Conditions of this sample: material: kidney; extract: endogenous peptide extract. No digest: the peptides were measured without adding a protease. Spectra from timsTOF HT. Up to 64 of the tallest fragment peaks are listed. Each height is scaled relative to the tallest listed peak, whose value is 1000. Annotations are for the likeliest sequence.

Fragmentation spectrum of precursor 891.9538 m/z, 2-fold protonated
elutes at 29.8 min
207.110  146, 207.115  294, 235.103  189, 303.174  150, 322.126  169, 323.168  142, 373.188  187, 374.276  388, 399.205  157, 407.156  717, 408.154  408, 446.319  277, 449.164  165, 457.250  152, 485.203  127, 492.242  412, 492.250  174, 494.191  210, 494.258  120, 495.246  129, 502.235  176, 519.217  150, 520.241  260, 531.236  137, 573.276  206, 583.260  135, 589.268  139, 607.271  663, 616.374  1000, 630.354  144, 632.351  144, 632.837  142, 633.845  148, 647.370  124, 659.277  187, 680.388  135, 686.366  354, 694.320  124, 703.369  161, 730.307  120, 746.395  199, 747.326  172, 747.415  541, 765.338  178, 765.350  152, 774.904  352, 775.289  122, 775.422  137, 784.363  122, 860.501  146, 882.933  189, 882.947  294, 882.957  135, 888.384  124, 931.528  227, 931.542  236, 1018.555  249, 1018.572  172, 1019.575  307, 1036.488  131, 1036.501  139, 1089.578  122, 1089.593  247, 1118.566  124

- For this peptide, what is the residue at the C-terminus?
  K = lysine.

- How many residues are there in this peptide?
  18 residues in total.

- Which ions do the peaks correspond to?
  374.276 -> y3, 616.374 -> y6, 747.415 -> y7, 860.501 -> y8, 931.542 -> y9, 1018.572 -> y10, 1089.593 -> y11, 632.351 -> y13++, 746.395 -> y15++, 774.904 -> y16++, 235.103 -> b2, 407.156 -> b4, 520.241 -> b5, 607.271 -> b6, 765.338 -> b8, 1036.501 -> b11, 502.235 -> b5-H2O, 589.268 -> b6-H2O, 747.326 -> b8-H2O, 207.115 -> a2, 492.242 -> a5, 882.947 -> precursor-H2O++, 373.188 -> internal AIMG

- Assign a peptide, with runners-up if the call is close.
  SFGDLSSASAIMGNAKVK
Posterior probability: 99%
Competing matches: -

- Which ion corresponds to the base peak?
  Peak at m/z 616.374, assigned y6: the last 6 residues (GNAKVK), charge 1+.

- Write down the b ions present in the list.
  b2, b4, b5, b6, b8 and b11.

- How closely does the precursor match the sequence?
  With a calculated m/z of 891.9564, the error comes to -2.9 ppm.

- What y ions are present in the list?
  y3, y6, y7, y8, y9, y10, y11, y13, y15 and y16.